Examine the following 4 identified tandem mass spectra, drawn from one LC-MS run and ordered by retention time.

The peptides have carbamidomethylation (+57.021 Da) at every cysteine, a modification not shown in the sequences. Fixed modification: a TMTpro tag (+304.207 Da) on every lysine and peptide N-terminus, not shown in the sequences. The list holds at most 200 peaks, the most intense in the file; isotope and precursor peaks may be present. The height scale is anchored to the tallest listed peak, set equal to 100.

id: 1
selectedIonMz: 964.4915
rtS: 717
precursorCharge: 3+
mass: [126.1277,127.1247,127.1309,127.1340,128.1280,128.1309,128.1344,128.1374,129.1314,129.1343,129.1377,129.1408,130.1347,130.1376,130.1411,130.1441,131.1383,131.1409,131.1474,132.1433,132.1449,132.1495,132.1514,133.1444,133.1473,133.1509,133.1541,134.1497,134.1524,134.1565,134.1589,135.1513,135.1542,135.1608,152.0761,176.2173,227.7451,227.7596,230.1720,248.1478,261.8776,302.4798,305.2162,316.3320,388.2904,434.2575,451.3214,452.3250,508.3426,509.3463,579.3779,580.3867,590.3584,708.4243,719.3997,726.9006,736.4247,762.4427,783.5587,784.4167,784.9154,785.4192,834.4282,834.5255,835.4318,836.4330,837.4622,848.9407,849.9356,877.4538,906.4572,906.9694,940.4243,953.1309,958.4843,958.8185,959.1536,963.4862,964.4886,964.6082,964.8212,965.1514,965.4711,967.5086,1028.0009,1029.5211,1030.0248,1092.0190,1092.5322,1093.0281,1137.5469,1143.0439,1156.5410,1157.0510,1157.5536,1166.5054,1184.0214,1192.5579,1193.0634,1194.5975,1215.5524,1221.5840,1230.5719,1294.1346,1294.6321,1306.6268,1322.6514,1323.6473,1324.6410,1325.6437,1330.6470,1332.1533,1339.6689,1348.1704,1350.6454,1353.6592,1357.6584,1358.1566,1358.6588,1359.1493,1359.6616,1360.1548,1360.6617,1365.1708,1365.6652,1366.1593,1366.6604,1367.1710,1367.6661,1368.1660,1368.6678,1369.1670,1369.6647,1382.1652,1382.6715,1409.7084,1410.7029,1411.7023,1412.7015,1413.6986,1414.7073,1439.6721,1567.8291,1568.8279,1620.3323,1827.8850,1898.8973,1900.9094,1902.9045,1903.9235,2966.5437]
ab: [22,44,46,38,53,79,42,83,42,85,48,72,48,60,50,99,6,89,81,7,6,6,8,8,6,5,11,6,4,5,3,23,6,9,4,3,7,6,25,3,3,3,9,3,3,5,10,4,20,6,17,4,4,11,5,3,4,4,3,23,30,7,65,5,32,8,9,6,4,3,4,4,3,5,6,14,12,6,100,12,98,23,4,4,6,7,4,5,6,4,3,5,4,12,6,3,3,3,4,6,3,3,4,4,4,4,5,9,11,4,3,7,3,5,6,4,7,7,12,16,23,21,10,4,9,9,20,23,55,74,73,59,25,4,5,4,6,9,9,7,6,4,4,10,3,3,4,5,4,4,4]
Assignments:
451.3214  y1 +K
508.3426  y2 +G
579.3779  y3 +A
708.4243  y4 +E
837.4622  y5 +E
1194.5975  y9
1323.6473  y10 +E
434.2575  b1 +E
590.3584  b2 +R
719.3997  b3 +E
834.4282  b4 +D
726.9006  b7^2+ +GKE
1567.8291  b8 +D
784.4167  b8^2+
848.9407  b9^2+ +E
877.4538  b10^2+ +G
1092.0190  b14^2+
1156.5410  b15^2+ +E
1306.6268  y10-NH3
958.4843  precursor-NH3^3+
305.2162  whole tag
126.1277  reporter
127.1247  reporter
127.1309  reporter
127.1340  reporter
128.1280  reporter
128.1309  reporter
128.1344  reporter
128.1374  reporter
129.1314  reporter
129.1343  reporter
129.1377  reporter
129.1408  reporter
130.1347  reporter
130.1376  reporter
130.1411  reporter
130.1441  reporter
131.1383  reporter
131.1409  reporter
131.1474  reporter
132.1433  reporter
132.1449  reporter
132.1495  reporter
132.1514  reporter
133.1444  reporter
133.1473  reporter
133.1509  reporter
133.1541  reporter
134.1497  reporter
134.1524  reporter
134.1565  reporter
134.1589  reporter
135.1513  reporter
135.1542  reporter
135.1608  reporter
452.3250  y1 isotope
509.3463  y2 isotope
580.3867  y3 isotope
784.9154  b8^2+ isotope
785.4192  b8^2+ 2nd isotope
835.4318  b4 isotope
836.4330  b4 2nd isotope
958.8185  precursor-NH3^3+ isotope
959.1536  precursor-NH3^3+ 2nd isotope
1157.0510  b15^2+ isotope
1157.5536  b15^2+ 2nd isotope
1324.6410  y10 isotope
1325.6437  y10 2nd isotope
1568.8279  b8 isotope
First choice: EREDGKEDEGGNEEEAGK with an M+1 precursor
Est. probability: 0.98
Elemental formula: C100[13C]21H195N27[15N]6O47 | Explained intensity: 62% | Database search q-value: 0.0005 | Source protein: High mobility group nucleosome-binding domain-containing protein 5 (HMGN5, P82970) | Precursor neutral mass: 2890.453 Da (M+1 peak)

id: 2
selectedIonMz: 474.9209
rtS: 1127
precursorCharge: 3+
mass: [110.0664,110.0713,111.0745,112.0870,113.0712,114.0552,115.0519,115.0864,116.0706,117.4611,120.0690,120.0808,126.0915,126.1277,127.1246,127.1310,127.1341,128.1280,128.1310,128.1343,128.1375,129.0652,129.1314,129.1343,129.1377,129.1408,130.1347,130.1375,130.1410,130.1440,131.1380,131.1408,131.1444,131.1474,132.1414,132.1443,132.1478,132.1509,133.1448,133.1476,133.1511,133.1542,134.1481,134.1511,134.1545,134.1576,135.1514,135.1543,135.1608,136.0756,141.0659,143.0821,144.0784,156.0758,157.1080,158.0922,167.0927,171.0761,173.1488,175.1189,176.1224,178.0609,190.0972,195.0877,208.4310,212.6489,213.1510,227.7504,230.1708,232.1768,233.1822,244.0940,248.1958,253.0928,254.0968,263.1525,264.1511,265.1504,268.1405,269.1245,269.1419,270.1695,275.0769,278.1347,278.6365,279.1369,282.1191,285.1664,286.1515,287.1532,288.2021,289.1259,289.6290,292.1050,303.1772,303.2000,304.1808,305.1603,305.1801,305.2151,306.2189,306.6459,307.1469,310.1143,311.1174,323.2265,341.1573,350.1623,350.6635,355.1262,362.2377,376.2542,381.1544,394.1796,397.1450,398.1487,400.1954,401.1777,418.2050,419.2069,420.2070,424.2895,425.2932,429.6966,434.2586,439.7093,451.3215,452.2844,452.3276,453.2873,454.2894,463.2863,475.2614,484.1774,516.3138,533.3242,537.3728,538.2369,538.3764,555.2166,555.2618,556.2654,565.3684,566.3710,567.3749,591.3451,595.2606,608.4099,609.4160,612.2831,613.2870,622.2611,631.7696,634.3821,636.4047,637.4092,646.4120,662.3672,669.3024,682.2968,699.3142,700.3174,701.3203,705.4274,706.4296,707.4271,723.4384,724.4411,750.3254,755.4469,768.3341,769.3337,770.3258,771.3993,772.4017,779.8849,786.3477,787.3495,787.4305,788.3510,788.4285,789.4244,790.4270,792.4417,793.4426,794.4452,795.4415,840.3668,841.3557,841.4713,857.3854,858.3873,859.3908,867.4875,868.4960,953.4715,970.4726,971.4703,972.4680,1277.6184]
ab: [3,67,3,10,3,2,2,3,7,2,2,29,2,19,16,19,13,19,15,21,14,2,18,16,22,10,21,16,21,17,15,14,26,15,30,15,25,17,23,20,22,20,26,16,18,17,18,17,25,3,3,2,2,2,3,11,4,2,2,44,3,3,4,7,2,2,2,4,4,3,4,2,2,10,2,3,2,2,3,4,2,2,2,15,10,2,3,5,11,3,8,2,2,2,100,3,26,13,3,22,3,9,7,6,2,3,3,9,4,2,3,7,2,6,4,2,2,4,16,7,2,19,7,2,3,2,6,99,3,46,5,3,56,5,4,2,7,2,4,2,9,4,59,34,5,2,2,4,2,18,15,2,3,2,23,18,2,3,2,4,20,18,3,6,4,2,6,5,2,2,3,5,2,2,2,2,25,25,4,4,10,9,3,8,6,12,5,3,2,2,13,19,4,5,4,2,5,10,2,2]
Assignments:
175.1189  y1 +R
303.1772  y2 +Q
418.2050  y3 +D
555.2618  y4 +H
278.1347  y4^2+
612.2831  y5 +G
306.6459  y5^2+
699.3142  y6 +S
350.1623  y6^2+
786.3477  y7 +S
857.3854  y8 +A
970.4726  y9 +L
452.2844  b1 +F
565.3684  b2 +L
636.4047  b3 +A
723.4384  b4 +S
867.4875  b6 +SG
157.1080  y1-H2O
158.0922  y1-NH3
285.1664  y2-H2O
286.1515  y2-NH3
400.1954  y3-H2O
401.1777  y3-NH3
538.2369  y4-NH3
595.2606  y5-NH3
682.2968  y6-NH3
341.1573  y6-H2O^2+
768.3341  y7-H2O
840.3668  y8-NH3
705.4274  b4-H2O
424.2895  a1
537.3728  a2
608.4099  a3
167.0927  internal-GH-CO
195.0877  internal-GH
244.0940  internal-DQ
253.0928  internal-HD
282.1191  internal-SGH
310.1143  internal-GHD
381.1544  internal-HDQ
397.1450  internal-SGHD
110.0713  imm(H)
112.0870  imm(R-NH3)
120.0808  imm(F)
305.2151  whole tag
126.1277  reporter
127.1246  reporter
127.1310  reporter
127.1341  reporter
128.1280  reporter
128.1310  reporter
128.1343  reporter
128.1375  reporter
129.1314  reporter
129.1343  reporter
129.1377  reporter
129.1408  reporter
130.1347  reporter
130.1375  reporter
130.1410  reporter
130.1440  reporter
131.1380  reporter
131.1408  reporter
131.1444  reporter
131.1474  reporter
132.1414  reporter
132.1443  reporter
132.1478  reporter
132.1509  reporter
133.1448  reporter
133.1476  reporter
133.1511  reporter
133.1542  reporter
134.1481  reporter
134.1511  reporter
134.1545  reporter
134.1576  reporter
135.1514  reporter
135.1543  reporter
135.1608  reporter
111.0745  imm(H) isotope
176.1224  y1 isotope
254.0968  internal-HD isotope
278.6365  y4^2+ isotope
279.1369  y4^2+ 2nd isotope
287.1532  y2-NH3 isotope
304.1808  y2 isotope
306.2189  whole tag isotope
307.1469  y5^2+ isotope
311.1174  internal-GHD isotope
350.6635  y6^2+ isotope
398.1487  internal-SGHD isotope
419.2069  y3 isotope
420.2070  y3 2nd isotope
425.2932  a1 isotope
453.2873  b1 isotope
454.2894  b1 2nd isotope
538.3764  a2 isotope
556.2654  y4 isotope
566.3710  b2 isotope
567.3749  b2 2nd isotope
609.4160  a3 isotope
613.2870  y5 isotope
637.4092  b3 isotope
700.3174  y6 isotope
701.3203  y6 2nd isotope
706.4296  b4-H2O isotope
707.4271  b4-H2O 2nd isotope
724.4411  b4 isotope
769.3337  y7-H2O isotope
787.3495  y7 isotope
788.3510  y7 2nd isotope
858.3873  y8 isotope
859.3908  y8 2nd isotope
868.4960  b6 isotope
971.4703  y9 isotope
972.4680  y9 2nd isotope
First choice: FLASSGHDQR with an M+1 precursor
Est. probability: 0.99
Elemental formula: C55[13C]7H97N17[15N]2O19 | Explained intensity: 84% | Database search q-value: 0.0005 | Source protein: WD repeat-containing protein 55 (WDR55, Q9H6Y2) | Precursor neutral mass: 1421.741 Da (M+1 peak)

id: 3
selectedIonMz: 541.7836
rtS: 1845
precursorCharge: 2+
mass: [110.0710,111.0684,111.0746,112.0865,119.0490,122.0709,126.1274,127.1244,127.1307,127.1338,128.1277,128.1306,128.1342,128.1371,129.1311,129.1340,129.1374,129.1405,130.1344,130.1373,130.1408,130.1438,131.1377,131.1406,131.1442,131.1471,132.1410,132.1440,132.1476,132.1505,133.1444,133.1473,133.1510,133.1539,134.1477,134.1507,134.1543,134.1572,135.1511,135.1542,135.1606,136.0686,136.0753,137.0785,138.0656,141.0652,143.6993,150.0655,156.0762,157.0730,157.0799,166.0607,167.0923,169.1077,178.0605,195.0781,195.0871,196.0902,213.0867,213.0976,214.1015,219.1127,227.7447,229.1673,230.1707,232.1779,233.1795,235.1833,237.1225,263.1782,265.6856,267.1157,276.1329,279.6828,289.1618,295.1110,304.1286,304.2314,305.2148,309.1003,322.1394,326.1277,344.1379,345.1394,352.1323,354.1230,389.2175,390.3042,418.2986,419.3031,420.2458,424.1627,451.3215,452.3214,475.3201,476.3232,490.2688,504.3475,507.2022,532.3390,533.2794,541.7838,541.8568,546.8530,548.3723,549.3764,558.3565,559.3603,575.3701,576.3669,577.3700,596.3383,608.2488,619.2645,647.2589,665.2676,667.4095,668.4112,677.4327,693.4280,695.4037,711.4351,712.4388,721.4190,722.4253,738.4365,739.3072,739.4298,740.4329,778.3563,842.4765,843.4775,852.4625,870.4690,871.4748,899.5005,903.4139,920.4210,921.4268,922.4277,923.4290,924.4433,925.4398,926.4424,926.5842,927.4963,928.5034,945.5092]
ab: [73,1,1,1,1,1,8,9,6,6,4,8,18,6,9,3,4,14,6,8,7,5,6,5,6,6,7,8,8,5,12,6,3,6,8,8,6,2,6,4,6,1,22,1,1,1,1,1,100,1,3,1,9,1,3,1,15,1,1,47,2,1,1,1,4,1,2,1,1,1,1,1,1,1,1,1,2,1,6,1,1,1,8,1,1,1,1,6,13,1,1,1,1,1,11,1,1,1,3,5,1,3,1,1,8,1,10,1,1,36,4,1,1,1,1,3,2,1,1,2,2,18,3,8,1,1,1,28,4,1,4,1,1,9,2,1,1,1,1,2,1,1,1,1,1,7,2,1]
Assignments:
156.0762  y1 +H
213.0976  y2 +G
344.1379  y3 +M
507.2022  y4 +Y
608.2488  y5 +T
665.2676  y6 +G
418.2986  b1 +L
475.3201  b2 +G
576.3669  b3 +T
739.4298  b4 +Y
870.4690  b5 +M
927.4963  b6 +G
138.0656  y1-H2O
195.0871  y2-H2O
326.1277  y3-H2O
647.2589  y6-H2O
558.3565  b3-H2O
721.4190  b4-H2O
852.4625  b5-H2O
390.3042  a1
548.3723  a3
711.4351  a4
842.4765  a5
899.5005  a6
541.7838  precursor^2+
267.1157  internal-YM-CO
295.1110  internal-YM
304.1286  internal-GTY-H2O
322.1394  internal-GTY
352.1323  internal-YMG
110.0710  imm(H)
136.0753  imm(Y)
305.2148  whole tag
126.1274  reporter
127.1244  reporter
127.1307  reporter
127.1338  reporter
128.1277  reporter
128.1306  reporter
128.1342  reporter
128.1371  reporter
129.1311  reporter
129.1340  reporter
129.1374  reporter
129.1405  reporter
130.1344  reporter
130.1373  reporter
130.1408  reporter
130.1438  reporter
131.1377  reporter
131.1406  reporter
131.1442  reporter
131.1471  reporter
132.1410  reporter
132.1440  reporter
132.1476  reporter
132.1505  reporter
133.1444  reporter
133.1473  reporter
133.1510  reporter
133.1539  reporter
134.1477  reporter
134.1507  reporter
134.1543  reporter
134.1572  reporter
135.1511  reporter
135.1542  reporter
135.1606  reporter
111.0746  imm(H) isotope
137.0785  imm(Y) isotope
157.0799  y1 isotope
196.0902  y2-H2O isotope
214.1015  y2 isotope
345.1394  y3 isotope
419.3031  b1 isotope
476.3232  b2 isotope
549.3764  a3 isotope
559.3603  b3-H2O isotope
577.3700  b3 isotope
712.4388  a4 isotope
722.4253  b4-H2O isotope
740.4329  b4 isotope
843.4775  a5 isotope
871.4748  b5 isotope
928.5034  b6 isotope
First choice: LGTYMGH
Est. probability: 0.99
Elemental formula: C42[13C]7H76N10[15N]2O13S | Explained intensity: 92% | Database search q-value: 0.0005 | Source protein: Eukaryotic translation initiation factor 3 subunit I (EIF3I, Q13347) | Precursor neutral mass: 1081.553 Da

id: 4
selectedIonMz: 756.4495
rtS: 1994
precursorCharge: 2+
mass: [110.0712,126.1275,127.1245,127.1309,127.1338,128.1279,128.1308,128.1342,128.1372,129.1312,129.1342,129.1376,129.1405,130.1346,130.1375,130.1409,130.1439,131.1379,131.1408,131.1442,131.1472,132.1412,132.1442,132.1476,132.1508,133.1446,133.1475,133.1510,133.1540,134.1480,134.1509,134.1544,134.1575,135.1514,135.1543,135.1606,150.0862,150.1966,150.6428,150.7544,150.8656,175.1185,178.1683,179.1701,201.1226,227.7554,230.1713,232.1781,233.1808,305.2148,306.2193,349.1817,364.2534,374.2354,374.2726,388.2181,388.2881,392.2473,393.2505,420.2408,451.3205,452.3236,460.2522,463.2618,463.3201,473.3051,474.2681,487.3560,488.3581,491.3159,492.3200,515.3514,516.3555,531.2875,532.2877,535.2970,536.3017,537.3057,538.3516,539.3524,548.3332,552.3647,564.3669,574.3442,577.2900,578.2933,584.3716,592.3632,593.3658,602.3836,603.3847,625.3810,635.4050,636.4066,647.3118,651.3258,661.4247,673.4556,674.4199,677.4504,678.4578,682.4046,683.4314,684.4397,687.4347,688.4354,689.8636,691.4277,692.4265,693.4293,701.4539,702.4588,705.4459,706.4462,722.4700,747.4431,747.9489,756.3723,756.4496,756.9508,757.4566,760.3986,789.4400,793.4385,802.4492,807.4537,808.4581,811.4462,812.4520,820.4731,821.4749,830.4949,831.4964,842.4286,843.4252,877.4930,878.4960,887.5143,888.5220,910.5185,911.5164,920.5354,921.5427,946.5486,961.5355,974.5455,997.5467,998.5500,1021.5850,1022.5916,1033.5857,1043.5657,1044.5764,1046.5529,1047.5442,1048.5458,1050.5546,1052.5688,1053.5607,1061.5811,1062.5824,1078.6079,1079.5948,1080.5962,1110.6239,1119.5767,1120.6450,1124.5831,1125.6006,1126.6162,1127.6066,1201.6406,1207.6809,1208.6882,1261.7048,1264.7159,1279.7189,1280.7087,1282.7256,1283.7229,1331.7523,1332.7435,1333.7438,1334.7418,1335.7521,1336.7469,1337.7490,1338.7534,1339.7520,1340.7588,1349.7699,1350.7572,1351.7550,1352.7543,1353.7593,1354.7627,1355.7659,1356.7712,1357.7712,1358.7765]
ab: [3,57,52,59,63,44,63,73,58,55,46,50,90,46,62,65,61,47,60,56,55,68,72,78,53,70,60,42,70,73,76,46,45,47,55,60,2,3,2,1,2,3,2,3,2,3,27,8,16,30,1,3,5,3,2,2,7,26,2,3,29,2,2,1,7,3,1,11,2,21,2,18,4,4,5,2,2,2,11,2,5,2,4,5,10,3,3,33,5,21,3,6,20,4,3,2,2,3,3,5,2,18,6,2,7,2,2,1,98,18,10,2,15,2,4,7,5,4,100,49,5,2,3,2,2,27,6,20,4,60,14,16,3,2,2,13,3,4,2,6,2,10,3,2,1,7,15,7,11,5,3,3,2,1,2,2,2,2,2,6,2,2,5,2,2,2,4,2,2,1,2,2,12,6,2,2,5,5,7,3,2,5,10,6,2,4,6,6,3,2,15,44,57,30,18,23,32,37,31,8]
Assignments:
451.3205  y1 +K
538.3516  y2 +S
625.3810  y3 +S
682.4046  y4 +G
811.4462  y5 +E
910.5185  y6 +V
997.5467  y7 +S
1110.6239  y8 +I
515.3514  b2 +PI
602.3836  b3 +S
701.4539  b4 +V
830.4949  b5 +E
887.5143  b6 +G
974.5455  b7 +S
1061.5811  b8 +S
793.4385  y5-H2O
584.3716  b3-H2O
1043.5657  b8-H2O
374.2726  a1
487.3560  a2
673.4556  a4
946.5486  a7
1033.5857  a8
747.4431  precursor-H2O^2+
756.4496  precursor^2+
305.2148  whole tag
126.1275  reporter
127.1245  reporter
127.1309  reporter
127.1338  reporter
128.1279  reporter
128.1308  reporter
128.1342  reporter
128.1372  reporter
129.1312  reporter
129.1342  reporter
129.1376  reporter
129.1405  reporter
130.1346  reporter
130.1375  reporter
130.1409  reporter
130.1439  reporter
131.1379  reporter
131.1408  reporter
131.1442  reporter
131.1472  reporter
132.1412  reporter
132.1442  reporter
132.1476  reporter
132.1508  reporter
133.1446  reporter
133.1475  reporter
133.1510  reporter
133.1540  reporter
134.1480  reporter
134.1509  reporter
134.1544  reporter
134.1575  reporter
135.1514  reporter
135.1543  reporter
135.1606  reporter
306.2193  whole tag isotope
452.3236  y1 isotope
488.3581  a2 isotope
516.3555  b2 isotope
539.3524  y2 isotope
603.3847  b3 isotope
702.4588  b4 isotope
747.9489  precursor-H2O^2+ isotope
756.9508  precursor^2+ isotope
757.4566  precursor^2+ 2nd isotope
812.4520  y5 isotope
831.4964  b5 isotope
888.5220  b6 isotope
911.5164  y6 isotope
998.5500  y7 isotope
1044.5764  b8-H2O isotope
1062.5824  b8 isotope
First choice: PISVEGSSK
Est. probability: 0.99
Elemental formula: C54[13C]14H116N12[15N]4O21 | Explained intensity: 71% | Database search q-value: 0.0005 | Source protein: Calcyclin-binding protein (CACYBP, Q9HB71) | Precursor neutral mass: 1510.884 Da

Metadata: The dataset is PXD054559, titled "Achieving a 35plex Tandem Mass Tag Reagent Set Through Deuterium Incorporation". Derived from Homo sapiens. Sample details: material: cells. The protein sample was treated with trypsin for digestion. Fragmented using HCD.